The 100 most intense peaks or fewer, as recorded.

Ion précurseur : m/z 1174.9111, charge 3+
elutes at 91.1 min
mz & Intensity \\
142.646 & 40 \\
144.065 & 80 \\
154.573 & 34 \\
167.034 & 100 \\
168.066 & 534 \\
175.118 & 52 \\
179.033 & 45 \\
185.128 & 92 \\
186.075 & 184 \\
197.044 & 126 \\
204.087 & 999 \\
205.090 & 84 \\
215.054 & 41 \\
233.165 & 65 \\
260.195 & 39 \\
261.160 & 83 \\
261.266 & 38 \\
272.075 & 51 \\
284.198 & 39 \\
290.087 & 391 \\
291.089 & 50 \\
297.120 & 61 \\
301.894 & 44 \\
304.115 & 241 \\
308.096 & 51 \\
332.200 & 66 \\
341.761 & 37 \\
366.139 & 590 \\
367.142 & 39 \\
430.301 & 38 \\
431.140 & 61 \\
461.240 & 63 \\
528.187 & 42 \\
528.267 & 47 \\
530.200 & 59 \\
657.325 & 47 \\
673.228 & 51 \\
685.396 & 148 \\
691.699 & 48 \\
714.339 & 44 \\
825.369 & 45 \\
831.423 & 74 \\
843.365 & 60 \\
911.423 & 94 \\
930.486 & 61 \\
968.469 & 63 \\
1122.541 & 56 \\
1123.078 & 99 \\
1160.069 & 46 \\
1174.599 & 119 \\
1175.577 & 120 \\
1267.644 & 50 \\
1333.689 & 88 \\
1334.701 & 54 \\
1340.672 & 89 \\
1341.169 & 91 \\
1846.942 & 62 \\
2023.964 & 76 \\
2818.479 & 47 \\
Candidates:
- IAVEDADEPPMFLAPSYIHEVQENAAPGTVVGR: 0.60
Measured neutral mass: 3521.711 Da
Annotation: y7 685.396 | b2 185.128 | y25²⁺ M+1 1341.169 | y25²⁺ 1340.672 | b8 843.365 | y1 175.118 | b5 528.267 | b8-H2O 825.369 | b7 714.339 | b3 284.198

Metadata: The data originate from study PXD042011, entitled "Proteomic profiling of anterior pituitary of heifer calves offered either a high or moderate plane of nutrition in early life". Sample source (organism): Bos taurus. Experimental condition: material: anterior pituitary; time: 21 weeks of age. Enzyme used for proteolysis: trypsin. The spectra come from Q Exactive HF, and fragmentation was by HCD.